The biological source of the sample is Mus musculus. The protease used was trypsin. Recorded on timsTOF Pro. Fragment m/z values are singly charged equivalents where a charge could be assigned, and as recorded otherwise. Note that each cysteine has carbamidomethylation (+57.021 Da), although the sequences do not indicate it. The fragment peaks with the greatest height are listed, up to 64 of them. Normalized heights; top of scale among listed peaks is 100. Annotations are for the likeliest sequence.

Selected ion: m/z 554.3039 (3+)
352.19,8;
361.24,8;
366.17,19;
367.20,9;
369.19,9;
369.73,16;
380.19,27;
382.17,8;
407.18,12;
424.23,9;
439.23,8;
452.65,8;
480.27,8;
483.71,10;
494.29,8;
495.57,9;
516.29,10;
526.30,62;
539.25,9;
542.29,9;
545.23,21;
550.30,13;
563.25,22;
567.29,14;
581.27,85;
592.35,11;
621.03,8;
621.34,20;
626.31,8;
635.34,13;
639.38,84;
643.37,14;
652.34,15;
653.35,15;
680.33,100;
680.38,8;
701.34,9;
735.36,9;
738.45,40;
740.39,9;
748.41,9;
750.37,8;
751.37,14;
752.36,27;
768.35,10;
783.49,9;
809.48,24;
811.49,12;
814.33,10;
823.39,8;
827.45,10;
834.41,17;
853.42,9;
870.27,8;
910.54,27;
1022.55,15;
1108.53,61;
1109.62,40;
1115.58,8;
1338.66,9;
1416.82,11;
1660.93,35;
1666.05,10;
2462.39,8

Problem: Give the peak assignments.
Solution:
ion	m/z
y4	526.30
y5	639.38
y6	738.45
y6²⁺	369.73
y7	809.48
y8	910.54
b3	366.17
b5	581.27
b6	680.33
b7	751.37
b5-H2O	563.25
b8-H2O	834.41
a6	652.34
internal-LEH	380.19

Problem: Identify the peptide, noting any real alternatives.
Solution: DLHTNVATAVLEHIK
Confidence in the match: almost certain

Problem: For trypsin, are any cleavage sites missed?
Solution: Missed cleavages: none.